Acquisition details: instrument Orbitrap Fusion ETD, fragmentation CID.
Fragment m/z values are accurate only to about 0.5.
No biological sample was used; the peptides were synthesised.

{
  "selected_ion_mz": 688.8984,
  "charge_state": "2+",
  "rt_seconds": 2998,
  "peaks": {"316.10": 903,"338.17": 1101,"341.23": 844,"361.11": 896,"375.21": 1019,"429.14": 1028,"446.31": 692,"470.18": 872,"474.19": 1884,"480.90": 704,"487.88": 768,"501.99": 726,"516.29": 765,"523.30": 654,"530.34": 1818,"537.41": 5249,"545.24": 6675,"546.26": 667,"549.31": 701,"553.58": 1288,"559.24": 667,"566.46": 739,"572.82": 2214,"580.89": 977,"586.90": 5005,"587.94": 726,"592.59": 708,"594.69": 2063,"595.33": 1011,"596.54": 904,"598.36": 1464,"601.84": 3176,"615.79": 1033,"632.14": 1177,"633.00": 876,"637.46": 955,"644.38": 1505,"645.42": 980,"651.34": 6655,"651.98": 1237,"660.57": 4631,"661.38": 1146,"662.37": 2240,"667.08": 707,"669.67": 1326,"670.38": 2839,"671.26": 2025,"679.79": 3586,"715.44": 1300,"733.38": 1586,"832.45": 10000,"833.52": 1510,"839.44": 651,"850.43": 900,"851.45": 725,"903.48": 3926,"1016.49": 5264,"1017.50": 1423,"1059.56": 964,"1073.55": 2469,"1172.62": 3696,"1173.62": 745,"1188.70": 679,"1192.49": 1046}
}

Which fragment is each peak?
| m/z | ion |
|---|---|
| 361.11 | y4 |
| 474.19 | y5 |
| 537.41 | b11^2 |
| 545.24 | y6 |
| 546.26 | y6 iso1 |
| 549.31 | b5 |
| 586.90 | b12^2 |
| 644.38 | b6-H2O or y7 |
| 651.34 | b13^2 |
| 662.37 | b6 |
| 679.79 | parent-H2O^2 |
| 715.44 | y8 or b7-H2O |
| 733.38 | b7 |
| 832.45 | b8 |
| 833.52 | b8 iso1 |
| 903.48 | b9 |
| 1016.49 | b10 |
| 1017.50 | b10 iso1 |
| 1073.55 | b11 |
| 1172.62 | b12 |
| 1173.62 | b12 iso1 |
| 1192.49 | y12 |

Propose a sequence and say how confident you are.
IAHNIIAVALGVEG, almost certain, 99%

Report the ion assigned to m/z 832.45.
The peak at m/z 832.45 comes from b8, that is, the first 8 residues (IAHNIIAV), charge 1+.

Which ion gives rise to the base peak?
m/z 832.45 represents b8, namely the first 8 residues (IAHNIIAV), charge 1+.